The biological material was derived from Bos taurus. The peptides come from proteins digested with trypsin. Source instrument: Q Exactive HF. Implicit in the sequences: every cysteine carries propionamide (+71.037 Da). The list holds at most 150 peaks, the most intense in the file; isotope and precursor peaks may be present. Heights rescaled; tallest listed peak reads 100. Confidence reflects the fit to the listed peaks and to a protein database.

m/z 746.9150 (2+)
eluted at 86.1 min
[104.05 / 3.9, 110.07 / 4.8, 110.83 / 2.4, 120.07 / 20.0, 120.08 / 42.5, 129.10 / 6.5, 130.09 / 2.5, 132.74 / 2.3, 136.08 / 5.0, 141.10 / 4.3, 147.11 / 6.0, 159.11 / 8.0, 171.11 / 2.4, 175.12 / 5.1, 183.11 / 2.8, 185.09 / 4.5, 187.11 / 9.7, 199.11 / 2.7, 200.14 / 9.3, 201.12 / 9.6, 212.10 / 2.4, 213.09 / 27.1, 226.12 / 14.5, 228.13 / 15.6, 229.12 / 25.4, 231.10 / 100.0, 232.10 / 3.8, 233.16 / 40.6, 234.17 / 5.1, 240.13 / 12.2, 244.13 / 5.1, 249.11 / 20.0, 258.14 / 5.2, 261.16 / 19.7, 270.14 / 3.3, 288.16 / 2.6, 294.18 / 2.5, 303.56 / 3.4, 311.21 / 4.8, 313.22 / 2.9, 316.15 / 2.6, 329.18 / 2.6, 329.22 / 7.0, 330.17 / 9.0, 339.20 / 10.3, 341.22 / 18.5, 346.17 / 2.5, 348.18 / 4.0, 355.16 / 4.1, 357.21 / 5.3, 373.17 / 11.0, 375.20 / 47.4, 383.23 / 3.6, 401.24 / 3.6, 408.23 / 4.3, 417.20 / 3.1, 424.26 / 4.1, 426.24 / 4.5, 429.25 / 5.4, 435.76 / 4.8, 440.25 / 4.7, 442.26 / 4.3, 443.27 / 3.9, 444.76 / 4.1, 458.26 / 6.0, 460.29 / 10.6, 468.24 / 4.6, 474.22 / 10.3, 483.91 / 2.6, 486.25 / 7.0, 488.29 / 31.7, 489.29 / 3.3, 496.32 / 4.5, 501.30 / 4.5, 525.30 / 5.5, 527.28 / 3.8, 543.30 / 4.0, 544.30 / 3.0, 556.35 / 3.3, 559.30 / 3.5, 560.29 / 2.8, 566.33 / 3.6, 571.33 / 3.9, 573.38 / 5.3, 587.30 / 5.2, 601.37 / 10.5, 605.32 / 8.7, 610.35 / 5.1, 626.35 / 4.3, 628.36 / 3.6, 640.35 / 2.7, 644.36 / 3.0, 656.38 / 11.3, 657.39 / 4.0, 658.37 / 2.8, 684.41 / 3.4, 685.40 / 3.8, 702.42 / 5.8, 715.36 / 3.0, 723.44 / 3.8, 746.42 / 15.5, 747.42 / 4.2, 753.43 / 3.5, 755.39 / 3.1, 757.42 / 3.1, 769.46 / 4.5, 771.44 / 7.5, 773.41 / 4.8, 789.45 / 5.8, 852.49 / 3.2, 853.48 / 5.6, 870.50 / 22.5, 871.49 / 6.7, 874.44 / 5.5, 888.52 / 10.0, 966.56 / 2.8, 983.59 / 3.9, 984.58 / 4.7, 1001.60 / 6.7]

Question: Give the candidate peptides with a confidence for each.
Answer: FINLLTSVLGSVET (99%)

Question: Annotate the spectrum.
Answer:
231.10,y2-H2O
375.20,b3
120.08,imm(F)
233.16,a2
488.29,b4
229.12,VE internal
870.50,b8-H2O
249.11,y2
120.07,y1
261.16,b2
341.22,INL internal
228.13,IN internal
226.12,GSV-H2O internal
240.13,LGS-H2O internal
373.17,GSVE internal
460.29,a4
601.37,b5
474.22,y5-H2O
888.52,b8
187.11,SV internal
201.12,VE-CO internal
200.14,IN-CO internal
330.17,y3-H2O
605.32,y6
159.11,SV-CO internal
771.44,b7-H2O
1001.60,b9
871.49,b8-NH3
789.45,b7
702.42,b6
874.44,y9-H2O
573.38,a5
357.21,SVLG internal
587.30,y6-H2O
258.14,LGS internal
234.17,a2 13C
244.13,GSV internal
773.41,y8-H2O
984.58,b9-NH3
442.26,NLLT internal
348.18,y3
983.59,b9-H2O
685.40,b6-NH3
232.10,y2-H2O 13C
401.24,LTSV internal
684.41,b6-H2O
489.29,b4 13C
270.14,TSV-H2O internal
417.20,y4-H2O
316.15,SVE internal
288.16,TSV internal
171.11,LG internal

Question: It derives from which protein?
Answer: Kynureninase (KYNU, A0A3Q1MGN6), residues 482 to 495.

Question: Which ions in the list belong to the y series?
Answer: y1, y2, y3 and y6.

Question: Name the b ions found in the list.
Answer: b2, b3, b4, b5, b6, b7, b8 and b9.

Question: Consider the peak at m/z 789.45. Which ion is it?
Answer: Peak at m/z 789.45, assigned b7: the first 7 residues (FINLLTS), charge 1+.